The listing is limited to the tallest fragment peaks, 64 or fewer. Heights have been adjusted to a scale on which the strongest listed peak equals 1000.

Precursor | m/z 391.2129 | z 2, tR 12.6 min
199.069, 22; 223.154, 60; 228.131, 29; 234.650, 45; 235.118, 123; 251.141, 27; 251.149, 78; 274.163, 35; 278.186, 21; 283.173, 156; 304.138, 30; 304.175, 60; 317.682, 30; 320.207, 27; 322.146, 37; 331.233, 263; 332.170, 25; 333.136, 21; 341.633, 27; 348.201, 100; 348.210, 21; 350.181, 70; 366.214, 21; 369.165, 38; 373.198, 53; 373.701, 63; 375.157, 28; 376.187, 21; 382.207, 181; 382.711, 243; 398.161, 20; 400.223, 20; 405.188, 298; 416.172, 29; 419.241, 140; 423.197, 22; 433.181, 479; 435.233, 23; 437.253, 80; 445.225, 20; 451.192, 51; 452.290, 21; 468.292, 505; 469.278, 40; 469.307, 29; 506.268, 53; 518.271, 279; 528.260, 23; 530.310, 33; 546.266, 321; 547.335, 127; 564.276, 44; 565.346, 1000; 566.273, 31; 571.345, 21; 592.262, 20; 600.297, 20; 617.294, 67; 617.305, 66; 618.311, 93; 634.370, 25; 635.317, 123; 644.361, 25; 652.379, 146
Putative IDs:
- ESPHLAK, 99%
Mass error: -2.2 ppm
Matched intensity: 64%
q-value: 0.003
Protein match: Uncharacterized protein (NEF87_004051, A0ABY6HWK5)
Organism: Candidatus Lokiarchaeum
Precursor neutral mass: 780.411 Da
Order not fixed by the main ion series: none
Peak identities:
* 199.069 = b(2)-H2O
* 223.154 = internal HL-CO
* 234.650 = y(4)++
* 235.118 = internal PH
* 251.149 = internal HL
* 283.173 = y(5)++
* 317.682 = y(6)-H2O++
* 331.233 = y(3)
* 348.201 = internal PHL
* 382.207 = precursor-H2O++
* 419.241 = internal PHLA
* 423.197 = a(4)
* 433.181 = b(4)-H2O
* 435.233 = internal SPHL
* 451.192 = b(4)
* 468.292 = y(4)
* 546.266 = b(5)-H2O
* 564.276 = b(5)
* 565.346 = y(5)
* 617.305 = b(6)-H2O
* 634.370 = y(6)-H2O
* 635.317 = b(6)
* 652.379 = y(6)

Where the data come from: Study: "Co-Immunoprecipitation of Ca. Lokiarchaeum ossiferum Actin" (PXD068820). Derived from Candidatus Lokiarchaeum ossiferum. Experimental condition: material: formaldehyde-crosslinked cell lysate; treatment: anti-Lokiactin antibody pull-down; extract: immunoprecipitation, on-bead digest. Proteolysis was carried out with trypsin. Note that the instrument was timsTOF HT.